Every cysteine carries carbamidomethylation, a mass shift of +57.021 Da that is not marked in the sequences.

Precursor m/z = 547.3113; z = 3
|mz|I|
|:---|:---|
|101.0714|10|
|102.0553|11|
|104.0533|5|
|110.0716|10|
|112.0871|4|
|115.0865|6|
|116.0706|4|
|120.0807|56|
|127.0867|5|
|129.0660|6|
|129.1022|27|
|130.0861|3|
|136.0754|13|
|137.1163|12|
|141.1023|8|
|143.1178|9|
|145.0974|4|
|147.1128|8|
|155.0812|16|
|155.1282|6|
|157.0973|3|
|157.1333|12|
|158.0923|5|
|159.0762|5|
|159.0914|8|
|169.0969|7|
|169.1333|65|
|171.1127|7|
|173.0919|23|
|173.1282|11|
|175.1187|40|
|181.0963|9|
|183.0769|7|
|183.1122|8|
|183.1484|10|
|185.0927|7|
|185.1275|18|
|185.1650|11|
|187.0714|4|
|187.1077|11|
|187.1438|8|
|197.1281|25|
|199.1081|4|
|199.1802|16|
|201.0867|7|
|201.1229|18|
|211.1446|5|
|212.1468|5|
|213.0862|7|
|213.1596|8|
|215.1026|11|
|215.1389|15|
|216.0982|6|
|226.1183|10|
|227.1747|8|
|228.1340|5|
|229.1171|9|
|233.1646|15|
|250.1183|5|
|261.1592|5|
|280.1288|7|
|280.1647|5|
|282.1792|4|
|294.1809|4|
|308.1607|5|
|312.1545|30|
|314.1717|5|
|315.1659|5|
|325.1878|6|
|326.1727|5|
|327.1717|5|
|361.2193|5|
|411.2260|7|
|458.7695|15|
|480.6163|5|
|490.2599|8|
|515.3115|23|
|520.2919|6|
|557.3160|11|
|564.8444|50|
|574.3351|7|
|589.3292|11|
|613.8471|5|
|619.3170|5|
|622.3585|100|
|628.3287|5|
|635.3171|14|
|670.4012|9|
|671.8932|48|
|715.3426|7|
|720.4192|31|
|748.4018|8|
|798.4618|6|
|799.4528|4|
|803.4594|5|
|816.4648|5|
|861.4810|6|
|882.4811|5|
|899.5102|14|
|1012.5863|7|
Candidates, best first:
  EAPVDVLTQIGRSVR, probability 99%
Modifications: none
Elemental formula: C70H122N22O23
Calculated mass: 1638.9053 Da
Protein's organism: Homo sapiens
Residues whose order the peaks leave open: E1-A2, T8-I10, G11-R12, S13-V14
Identified fragments: Q immonium 101.0714 | a1 102.0553 | R-17 immonium 112.0871 | y1-17 158.0923 | a2 173.0919 | y1 175.1187 | b2-18 183.0769 | b2 201.0867 | b3-18 280.1288 | internal-PVD 312.1545 | internal-VDV 314.1717 | y3 361.2193 | internal-PVDV 411.2260 | y8^2+ 458.7695 | y13^3+ 480.6163 | y9^2+ 515.3115 | y5-17 557.3160 | y10^2+ 564.8444 | y5 574.3351 | y11-17^2+ 613.8471 | y11^2+ 622.3585 | y6-17 670.4012 | y12^2+ 671.8932 | y13^2+ 720.4192 | y7-17 798.4618 | y8-17 899.5102 | y9-17 1012.5863

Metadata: The sample was sourced from Homo sapiens. Conditions of this sample: material: breast tumour tissue (FFPE) spiked with super-SILAC mix. Protease used: trypsin. Fragmentation technique: HCD.